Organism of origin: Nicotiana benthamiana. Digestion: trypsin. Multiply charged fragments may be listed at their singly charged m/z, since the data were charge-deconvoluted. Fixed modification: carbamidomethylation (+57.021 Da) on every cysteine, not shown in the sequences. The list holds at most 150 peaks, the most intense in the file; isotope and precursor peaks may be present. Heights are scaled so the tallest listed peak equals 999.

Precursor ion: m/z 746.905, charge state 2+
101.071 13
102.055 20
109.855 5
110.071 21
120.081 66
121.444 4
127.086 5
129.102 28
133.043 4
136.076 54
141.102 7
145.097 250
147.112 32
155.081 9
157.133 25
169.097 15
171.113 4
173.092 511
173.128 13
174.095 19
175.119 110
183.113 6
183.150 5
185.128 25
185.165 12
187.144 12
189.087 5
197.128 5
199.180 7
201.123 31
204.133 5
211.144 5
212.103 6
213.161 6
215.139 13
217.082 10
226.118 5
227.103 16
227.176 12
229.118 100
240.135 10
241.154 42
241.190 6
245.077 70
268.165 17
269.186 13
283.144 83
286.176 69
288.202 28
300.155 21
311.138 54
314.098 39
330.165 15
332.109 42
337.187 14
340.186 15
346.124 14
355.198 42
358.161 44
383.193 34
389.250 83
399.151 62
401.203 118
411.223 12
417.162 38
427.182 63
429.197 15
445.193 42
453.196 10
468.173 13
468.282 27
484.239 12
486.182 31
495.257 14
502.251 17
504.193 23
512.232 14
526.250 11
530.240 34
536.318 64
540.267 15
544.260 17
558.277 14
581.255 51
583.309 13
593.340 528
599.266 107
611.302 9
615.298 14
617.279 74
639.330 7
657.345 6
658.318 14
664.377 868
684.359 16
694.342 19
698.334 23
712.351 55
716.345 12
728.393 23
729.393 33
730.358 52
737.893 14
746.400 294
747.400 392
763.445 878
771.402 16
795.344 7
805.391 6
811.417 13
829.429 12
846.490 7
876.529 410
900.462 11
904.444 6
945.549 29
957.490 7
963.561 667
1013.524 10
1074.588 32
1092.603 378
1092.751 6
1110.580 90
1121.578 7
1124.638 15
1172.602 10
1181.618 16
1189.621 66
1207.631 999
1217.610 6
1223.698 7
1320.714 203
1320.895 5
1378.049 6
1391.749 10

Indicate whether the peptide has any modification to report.
None to report.

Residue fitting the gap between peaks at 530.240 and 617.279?
Delta = 87.039; match: serine (S) (residue mass 87.032).

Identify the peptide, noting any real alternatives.
TAIDESLVAGFTIR
Posterior probability: 99%

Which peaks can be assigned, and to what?
mz,ion
175.119,y1
288.202,y2
389.250,y3
536.318,y4
593.340,y5
664.377,y6
763.445,y7
876.529,y8
963.561,y9
1092.603,y10
1207.631,y11
1320.714,y12
1391.749,y13
173.092,b2
286.176,b3
401.203,b4
530.240,b5
617.279,b6
730.358,b7
829.429,b8
900.462,b9
957.490,b10
945.549,y9-H2O
1074.588,y10-H2O
1189.621,y11-H2O
155.081,b2-H2O
268.165,b3-H2O
383.193,b4-H2O
512.232,b5-H2O
599.266,b6-H2O
712.351,b7-H2O
811.417,b8-H2O
145.097,a2
502.251,a5
737.893,p-H2O^2
157.133,int. AI-CO
171.113,int. VA
173.128,int. SL-CO
183.113,int. SL-H2O
185.128,int. AI
185.165,int. LV-CO
187.144,int. TI-CO
189.087,int. ES-CO
197.128,int. TI-H2O
201.123,int. SL
213.161,int. LV
215.139,int. TI
217.082,int. ES
229.118,int. ID
245.077,int. DE
300.155,int. AID
314.098,int. DES-H2O
330.165,int. ESL
332.109,int. DES
358.161,int. IDE
429.197,int. AIDE
445.193,int. IDES
102.055,imm(E)
120.081,imm(F)
174.095,b2 isotope